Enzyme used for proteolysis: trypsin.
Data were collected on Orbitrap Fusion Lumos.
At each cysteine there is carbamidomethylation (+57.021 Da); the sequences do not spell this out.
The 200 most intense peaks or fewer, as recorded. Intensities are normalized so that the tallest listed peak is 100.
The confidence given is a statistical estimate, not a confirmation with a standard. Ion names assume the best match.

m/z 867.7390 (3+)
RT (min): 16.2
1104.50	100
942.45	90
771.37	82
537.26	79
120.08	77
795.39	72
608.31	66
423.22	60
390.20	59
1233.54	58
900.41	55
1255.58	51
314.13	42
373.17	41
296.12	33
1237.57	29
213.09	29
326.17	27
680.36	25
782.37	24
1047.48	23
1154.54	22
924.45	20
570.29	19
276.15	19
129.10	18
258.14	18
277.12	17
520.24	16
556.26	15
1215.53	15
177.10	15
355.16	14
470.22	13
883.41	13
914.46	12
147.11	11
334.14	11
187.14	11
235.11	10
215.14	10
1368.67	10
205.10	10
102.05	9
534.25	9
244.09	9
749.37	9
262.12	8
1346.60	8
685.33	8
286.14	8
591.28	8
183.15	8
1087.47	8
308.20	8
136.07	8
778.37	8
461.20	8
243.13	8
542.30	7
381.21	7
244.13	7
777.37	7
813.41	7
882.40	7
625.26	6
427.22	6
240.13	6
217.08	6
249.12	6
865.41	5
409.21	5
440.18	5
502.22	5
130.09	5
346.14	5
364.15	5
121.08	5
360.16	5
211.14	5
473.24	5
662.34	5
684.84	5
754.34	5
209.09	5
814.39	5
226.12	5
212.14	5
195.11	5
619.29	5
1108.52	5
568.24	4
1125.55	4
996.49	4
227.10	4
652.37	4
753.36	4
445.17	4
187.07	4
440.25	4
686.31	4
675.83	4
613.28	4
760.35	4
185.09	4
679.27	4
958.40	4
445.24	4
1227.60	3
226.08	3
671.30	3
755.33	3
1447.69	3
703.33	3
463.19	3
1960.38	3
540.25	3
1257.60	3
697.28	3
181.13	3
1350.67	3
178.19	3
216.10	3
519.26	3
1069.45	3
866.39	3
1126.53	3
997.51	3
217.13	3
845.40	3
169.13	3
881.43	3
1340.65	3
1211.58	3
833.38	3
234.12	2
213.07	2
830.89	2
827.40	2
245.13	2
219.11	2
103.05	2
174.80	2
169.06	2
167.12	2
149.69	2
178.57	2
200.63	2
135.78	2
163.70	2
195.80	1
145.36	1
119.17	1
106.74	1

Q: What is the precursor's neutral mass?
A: 2600.195 Da, which is the difference m/z − 1.00728 multiplied by 3.

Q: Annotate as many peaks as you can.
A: 102.05 -> imm E; 120.08 -> imm F; 121.08 -> imm F isotope; 129.10 -> y1-H2O; 130.09 -> y1-NH3; 136.07 -> imm Y; 147.11 -> y1; 167.12 -> int. PP-CO; 169.06 -> int. EG-H2O; 177.10 -> int. GF-CO; 183.15 -> int. PL-CO; 185.09 -> int. PD-CO; 187.07 -> int. EG; 187.14 -> int. TL-CO; 195.11 -> int. PP; 205.10 -> int. GF; 211.14 -> int. PL; 213.09 -> int. PD; 215.14 -> int. TL; 216.10 -> int. NE-CO; 217.08 -> int. DT; 217.13 -> int. FP-CO; 219.11 -> int. AF; 226.08 -> int. NE-H2O; 226.12 -> b2-H2O; 227.10 -> b2-NH3; 234.12 -> int. FN-CO; 235.11 -> int. YA; 243.13 -> int. LE; 244.09 -> int. NE; 244.13 -> b2; 245.13 -> int. FP; 249.12 -> int. FE-CO; 258.14 -> y2-H2O; 262.12 -> int. FN; 276.15 -> y2; 277.12 -> int. FE; 296.12 -> int. PDT-H2O; 308.20 -> int. PPL; 314.13 -> int. PDT; 326.17 -> int. PLD; 334.14 -> int. EGF; 346.14 -> int. EYA-H2O; 355.16 -> b3-H2O; 360.16 -> int. DFP; 364.15 -> int. EYA; 373.17 -> b3; 390.20 -> y3; 423.22 -> int. PPLD; 427.22 -> int. PDTL; 440.18 -> int. FEY; 470.22 -> b4; 473.24 -> int. PLDF; 519.26 -> y4-H2O; 520.24 -> y4-NH3; 537.26 -> y4; 556.26 -> int. PDTLE; 570.29 -> int. PPLDF; 591.28 -> y5-NH3; 608.31 -> y5; 613.28 -> int. PDTLEG; 619.29 -> b11-H2O++; 652.37 -> a6; 662.34 -> b6-H2O; 675.83 -> b12-H2O++; 680.36 -> b6; 684.84 -> b12++; 753.36 -> y6-H2O; 754.34 -> y6-NH3; 771.37 -> y6; 777.37 -> b7-H2O; 795.39 -> b7; 882.40 -> y7-H2O; 900.41 -> y7; 914.46 -> a8; 924.45 -> b8-H2O; 942.45 -> b8; 1047.48 -> y8; 1087.47 -> y9-NH3; 1104.50 -> y9; 1126.53 -> a10; 1154.54 -> b10; 1215.53 -> y10-H2O; 1233.54 -> y10; 1237.57 -> b11-H2O; 1255.58 -> b11; 1346.60 -> y11; 1350.67 -> b12-H2O; 1368.67 -> b12

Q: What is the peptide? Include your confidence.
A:
#1 KDEPPLDFPDTLEGFEYAFNEK - 99%

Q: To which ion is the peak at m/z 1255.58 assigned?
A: The ion b11 accounts for m/z 1255.58: the first 11 residues (KDEPPLDFPDT), charge 1+.

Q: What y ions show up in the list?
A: y1, y2, y3, y4, y5, y6, y7, y8, y9, y10 and y11.

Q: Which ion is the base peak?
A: m/z: 1104.50 | Ion: y9 | Description: the last 9 residues (GFEYAFNEK), charge 1+

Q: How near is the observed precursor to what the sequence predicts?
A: Calculation gives m/z 867.7392, hence an error of -0.3 ppm.